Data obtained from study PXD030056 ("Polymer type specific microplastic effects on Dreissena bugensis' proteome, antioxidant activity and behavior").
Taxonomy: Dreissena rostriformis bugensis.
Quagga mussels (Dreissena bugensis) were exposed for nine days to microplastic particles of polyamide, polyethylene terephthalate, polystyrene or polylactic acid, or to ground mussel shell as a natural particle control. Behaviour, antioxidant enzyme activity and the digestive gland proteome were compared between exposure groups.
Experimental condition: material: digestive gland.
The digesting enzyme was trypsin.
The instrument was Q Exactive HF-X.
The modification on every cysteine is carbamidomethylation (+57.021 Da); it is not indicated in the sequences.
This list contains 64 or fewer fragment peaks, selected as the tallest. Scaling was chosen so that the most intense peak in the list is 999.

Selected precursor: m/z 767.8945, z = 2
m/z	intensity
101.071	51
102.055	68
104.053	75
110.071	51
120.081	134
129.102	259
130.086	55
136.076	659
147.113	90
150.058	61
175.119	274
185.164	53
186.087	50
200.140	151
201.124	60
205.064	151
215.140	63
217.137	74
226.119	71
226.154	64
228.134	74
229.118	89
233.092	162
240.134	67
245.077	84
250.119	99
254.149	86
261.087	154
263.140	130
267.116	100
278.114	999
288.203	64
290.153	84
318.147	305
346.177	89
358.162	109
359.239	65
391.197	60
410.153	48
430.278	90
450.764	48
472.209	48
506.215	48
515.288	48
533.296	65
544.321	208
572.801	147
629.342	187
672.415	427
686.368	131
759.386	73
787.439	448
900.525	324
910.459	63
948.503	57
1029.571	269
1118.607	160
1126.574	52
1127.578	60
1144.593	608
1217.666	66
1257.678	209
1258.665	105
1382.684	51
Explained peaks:
* 175.119 = y1
* 288.203 = y2
* 359.239 = y3
* 430.278 = y4
* 544.321 = y5
* 672.415 = y6
* 787.439 = y7
* 900.525 = y8
* 450.764 = y8^2
* 1029.571 = y9
* 515.288 = y9^2
* 1144.593 = y10
* 572.801 = y10^2
* 1257.678 = y11
* 629.342 = y11^2
* 686.368 = y12^2
* 278.114 = b2
* 391.197 = b3
* 1126.574 = y10-H2O
* 1127.578 = y10-NH3
* 261.087 = b2-NH3
* 250.119 = a2
* 759.386 = precursor-NH3^2
* 186.087 = internal-NA
* 200.140 = internal-NI-CO
* 201.124 = internal-ID-CO
* 228.134 = internal-NI
* 229.118 = internal-ID
* 245.077 = internal-DE
* 358.162 = internal-IDE
* 102.055 = imm. E
* 136.076 = imm. Y
ID: YNIDEIDKNAAIR (confident)
Modified residues: none
Share of listed intensity explained: 68%
Bond coverage: 12 of 12
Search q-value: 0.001
From protein: Sulfatase N-terminal domain-containing protein (DPMN_016123, A0A9D4N937)
Position in protein: 328-340
Order not shown by the fragments: none